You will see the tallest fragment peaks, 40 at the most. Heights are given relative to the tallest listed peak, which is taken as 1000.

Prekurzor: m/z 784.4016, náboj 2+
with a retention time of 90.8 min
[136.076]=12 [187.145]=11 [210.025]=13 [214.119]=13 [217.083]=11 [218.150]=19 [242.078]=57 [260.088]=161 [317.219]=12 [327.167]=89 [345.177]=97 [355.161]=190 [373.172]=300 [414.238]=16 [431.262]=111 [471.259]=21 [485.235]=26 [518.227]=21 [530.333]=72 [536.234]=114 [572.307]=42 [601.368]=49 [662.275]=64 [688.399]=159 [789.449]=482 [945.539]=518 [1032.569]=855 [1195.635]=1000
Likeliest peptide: [Carbamyl]-DTIYSGVTSAVNVAK
Estimated probability: 80%
Neutral mass: 1566.789 Da
Explained peaks: {"imm. Y": 136.076, "int. VN": 214.119, "y2": 218.150, "b2-H2O": 242.078, "b2": 260.088, "y3": 317.219, "a3": 345.177, "b3-H2O": 355.161, "b3": 373.172, "y4-NH3": 414.238, "y4": 431.262, "b4-H2O": 518.227, "y5": 530.333, "b4": 536.234, "y6": 601.368, "b6-H2O": 662.275, "y7": 688.399, "y8": 789.449, "y10": 945.539, "y11": 1032.569, "y12": 1195.635}

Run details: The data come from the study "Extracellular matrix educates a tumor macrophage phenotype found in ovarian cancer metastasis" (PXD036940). The sample analysed here came from Homo sapiens. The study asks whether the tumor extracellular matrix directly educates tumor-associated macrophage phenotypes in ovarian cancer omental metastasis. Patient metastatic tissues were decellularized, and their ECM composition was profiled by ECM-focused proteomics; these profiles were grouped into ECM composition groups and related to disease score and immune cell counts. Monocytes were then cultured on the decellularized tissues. Conditions of this sample: clinical group: ovarian cancer metastasis; extract: ECM enrichment, urea solubilization, trypsin digest. The enzyme used for digestion was trypsin. Instrument for these spectra: Q Exactive.